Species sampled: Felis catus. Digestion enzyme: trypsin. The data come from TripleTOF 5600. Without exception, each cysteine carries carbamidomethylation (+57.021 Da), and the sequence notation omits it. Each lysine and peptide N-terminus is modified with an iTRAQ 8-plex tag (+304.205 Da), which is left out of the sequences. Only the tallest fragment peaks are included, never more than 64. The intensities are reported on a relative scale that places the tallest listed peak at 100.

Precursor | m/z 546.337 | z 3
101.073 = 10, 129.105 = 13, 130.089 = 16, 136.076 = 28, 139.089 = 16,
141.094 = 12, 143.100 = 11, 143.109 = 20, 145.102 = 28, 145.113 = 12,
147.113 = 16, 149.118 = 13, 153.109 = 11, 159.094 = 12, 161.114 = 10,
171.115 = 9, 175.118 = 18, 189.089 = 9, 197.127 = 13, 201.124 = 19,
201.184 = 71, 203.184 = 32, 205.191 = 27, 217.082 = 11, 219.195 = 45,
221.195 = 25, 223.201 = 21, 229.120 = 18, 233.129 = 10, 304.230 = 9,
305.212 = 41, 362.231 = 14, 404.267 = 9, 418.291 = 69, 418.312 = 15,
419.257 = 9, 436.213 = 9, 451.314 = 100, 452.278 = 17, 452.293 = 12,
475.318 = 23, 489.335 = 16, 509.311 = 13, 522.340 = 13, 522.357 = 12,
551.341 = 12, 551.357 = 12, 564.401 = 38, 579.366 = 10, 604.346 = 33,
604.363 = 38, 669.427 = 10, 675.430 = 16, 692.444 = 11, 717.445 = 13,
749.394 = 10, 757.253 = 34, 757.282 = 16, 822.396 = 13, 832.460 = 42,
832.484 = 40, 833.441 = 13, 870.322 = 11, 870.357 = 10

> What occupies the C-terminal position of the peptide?
Lysine [K].

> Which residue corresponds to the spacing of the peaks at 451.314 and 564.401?
A difference of 113.087 is observed; it matches leucine or isoleucine (L/I), residue mass 113.084.

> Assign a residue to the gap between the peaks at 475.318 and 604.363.
The difference is 129.045, which corresponds to glutamate (E), residue mass 129.043.

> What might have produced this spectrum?
IGELDLQLK 0.99

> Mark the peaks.
451.31: y1 | 418.29: b1 | 832.46: b5 | 305.21: cleaved tag | 604.36: b3 | 564.40: y2 | 475.32: b2 | 452.28: y5-NH3++ | 675.43: y3-NH3 | 717.45: b4

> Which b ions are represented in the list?
b1, b2, b3, b4 and b5.